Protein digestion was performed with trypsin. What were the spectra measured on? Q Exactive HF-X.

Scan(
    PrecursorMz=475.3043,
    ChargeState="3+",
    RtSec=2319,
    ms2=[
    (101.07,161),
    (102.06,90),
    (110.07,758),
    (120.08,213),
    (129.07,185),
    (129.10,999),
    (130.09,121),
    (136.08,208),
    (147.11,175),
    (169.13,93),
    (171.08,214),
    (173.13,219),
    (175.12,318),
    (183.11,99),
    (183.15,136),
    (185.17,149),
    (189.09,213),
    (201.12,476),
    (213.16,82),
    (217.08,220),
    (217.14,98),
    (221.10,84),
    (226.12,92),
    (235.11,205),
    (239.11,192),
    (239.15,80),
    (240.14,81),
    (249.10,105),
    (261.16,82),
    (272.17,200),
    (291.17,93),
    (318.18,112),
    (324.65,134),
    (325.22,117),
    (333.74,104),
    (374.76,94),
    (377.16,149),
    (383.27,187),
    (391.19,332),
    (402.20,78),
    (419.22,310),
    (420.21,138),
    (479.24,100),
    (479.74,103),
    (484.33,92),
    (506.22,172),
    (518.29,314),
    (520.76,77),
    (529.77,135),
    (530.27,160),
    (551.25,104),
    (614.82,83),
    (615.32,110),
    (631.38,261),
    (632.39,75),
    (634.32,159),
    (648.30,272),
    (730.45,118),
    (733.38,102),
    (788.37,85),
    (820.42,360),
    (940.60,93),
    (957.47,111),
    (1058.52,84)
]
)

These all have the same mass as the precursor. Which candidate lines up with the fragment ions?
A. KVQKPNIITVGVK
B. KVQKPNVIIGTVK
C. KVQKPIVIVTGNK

The peptide is KVQKPIVIVTGNK (C). b and y ions matched: 3 for A, 3 for B and 8 for C.

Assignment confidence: very strong, 98%
Assignments: 101.07 imm(Q) | 129.10 y1-H2O | 130.09 y1-NH3 | 147.11 y1 | 261.16 y2 | 318.18 y3 | 402.20 y4-NH3 | 419.22 y4 | 484.33 b4 | 518.29 y5 | 631.38 y6 | 730.45 y7